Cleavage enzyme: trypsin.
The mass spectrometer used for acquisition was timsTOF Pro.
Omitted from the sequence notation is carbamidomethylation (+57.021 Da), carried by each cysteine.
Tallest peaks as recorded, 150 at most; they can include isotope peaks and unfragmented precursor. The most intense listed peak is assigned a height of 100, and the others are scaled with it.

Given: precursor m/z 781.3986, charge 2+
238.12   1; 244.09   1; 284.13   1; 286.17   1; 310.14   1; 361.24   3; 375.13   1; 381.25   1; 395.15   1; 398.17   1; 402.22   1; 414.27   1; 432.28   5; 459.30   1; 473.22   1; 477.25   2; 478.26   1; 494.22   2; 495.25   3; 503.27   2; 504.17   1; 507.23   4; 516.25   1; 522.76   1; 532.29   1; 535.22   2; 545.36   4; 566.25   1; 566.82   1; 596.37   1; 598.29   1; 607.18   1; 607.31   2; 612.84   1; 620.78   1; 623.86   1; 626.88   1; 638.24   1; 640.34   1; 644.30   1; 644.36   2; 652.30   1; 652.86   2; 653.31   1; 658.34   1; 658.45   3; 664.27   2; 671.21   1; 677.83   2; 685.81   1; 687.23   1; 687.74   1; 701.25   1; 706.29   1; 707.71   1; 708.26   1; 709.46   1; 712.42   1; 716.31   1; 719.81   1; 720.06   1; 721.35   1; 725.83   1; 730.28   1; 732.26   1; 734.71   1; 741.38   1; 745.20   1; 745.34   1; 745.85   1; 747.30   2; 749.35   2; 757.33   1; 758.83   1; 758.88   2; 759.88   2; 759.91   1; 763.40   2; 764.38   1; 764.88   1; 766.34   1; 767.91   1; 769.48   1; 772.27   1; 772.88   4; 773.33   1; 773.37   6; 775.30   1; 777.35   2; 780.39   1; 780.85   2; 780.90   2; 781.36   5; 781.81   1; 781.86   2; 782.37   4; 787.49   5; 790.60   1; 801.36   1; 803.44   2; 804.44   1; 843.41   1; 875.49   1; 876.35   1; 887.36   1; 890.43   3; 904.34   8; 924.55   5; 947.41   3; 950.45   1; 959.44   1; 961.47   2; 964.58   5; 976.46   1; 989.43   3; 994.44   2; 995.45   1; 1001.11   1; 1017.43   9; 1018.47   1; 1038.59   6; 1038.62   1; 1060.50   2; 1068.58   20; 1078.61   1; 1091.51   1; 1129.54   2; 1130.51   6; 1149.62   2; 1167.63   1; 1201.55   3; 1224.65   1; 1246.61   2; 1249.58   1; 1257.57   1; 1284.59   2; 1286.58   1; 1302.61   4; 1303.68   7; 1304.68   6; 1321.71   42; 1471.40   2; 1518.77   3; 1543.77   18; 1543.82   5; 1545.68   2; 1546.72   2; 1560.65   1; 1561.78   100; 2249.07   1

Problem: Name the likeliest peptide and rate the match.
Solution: (pyro)-QEPGENHEILATLK
Match confidence: confident
Close rivals: -

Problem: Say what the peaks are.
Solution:
  1561.78 precursor+
  1321.71 y12+
  1017.43 b9+
  904.34 b8+
  773.37 precursor-NH3++ isotope
  1038.59 y9+
  1130.51 b10+
  924.55 y8+
  787.49 y7+
  432.28 y4+
  545.36 y5+
  772.88 precursor-NH3++
  1201.55 b11+
  658.45 y6+
  361.24 y3+
  989.43 a9+
  1149.62 y10-H2O+
  535.22 internal PGENH
  747.30 a7+
  1284.59 b12-H2O+
  310.14 a3+
  769.48 y7-H2O+
  638.24 b6+
  612.84 y11++
  775.30 b7+
  1167.63 y10+
  398.17 internal PGEN
  1224.65 y11+
  414.27 y4-H2O+
  286.17 internal LAT
  395.15 b4+

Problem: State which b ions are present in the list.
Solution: b4, b6, b7, b8, b9, b10 and b11.

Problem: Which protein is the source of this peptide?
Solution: glutathione peroxidase (A0A8C7T535, Oncorhynchus mykiss), residues 108 to 121 (not unique: other genes encoding it, 5).

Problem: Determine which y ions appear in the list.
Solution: y3, y4, y5, y6, y7, y8, y9, y10, y11 and y12.